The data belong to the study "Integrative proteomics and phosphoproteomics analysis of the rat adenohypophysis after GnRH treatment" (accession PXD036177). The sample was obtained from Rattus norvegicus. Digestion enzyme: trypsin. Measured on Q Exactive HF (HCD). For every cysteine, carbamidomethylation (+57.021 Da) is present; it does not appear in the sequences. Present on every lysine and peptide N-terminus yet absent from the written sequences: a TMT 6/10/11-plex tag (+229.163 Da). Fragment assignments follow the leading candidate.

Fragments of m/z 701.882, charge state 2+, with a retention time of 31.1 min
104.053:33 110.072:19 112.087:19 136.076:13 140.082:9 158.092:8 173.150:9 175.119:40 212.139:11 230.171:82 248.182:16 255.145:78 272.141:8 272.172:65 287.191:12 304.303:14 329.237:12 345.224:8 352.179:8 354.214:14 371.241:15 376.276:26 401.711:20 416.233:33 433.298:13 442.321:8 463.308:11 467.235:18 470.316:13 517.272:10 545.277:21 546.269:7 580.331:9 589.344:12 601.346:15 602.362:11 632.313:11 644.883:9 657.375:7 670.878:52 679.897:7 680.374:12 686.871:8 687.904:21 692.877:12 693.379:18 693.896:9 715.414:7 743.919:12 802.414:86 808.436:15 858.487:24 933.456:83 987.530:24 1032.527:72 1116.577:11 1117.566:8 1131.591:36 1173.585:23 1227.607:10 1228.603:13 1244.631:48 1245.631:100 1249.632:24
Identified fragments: 175.119: y(1), 272.172: y(2), 371.241: y(3), 470.316: y(4), 601.346: y(5), 858.487: y(8), 987.530: y(9), 1116.577: y(10), 287.191: b(1), 416.233: b(2), 545.277: b(3), 632.313: b(4), 802.414: b(6), 933.456: b(7), 1032.527: b(8), 1131.591: b(9), 158.092: y(1)-NH3, 255.145: y(2)-NH3, 354.214: y(3)-NH3, 692.877: precursor-H2O++, 104.053: immonium M, 112.087: immonium R-NH3, 230.171: intact tag, 693.379: precursor-H2O++ isotope
Proposed peptides:
* GEESAVMVVPR (prob. 0.99)
Chemical formula: C57[13C]4H104N15[15N]O19S
Explained intensity: 56%
Bond coverage: 9 of 10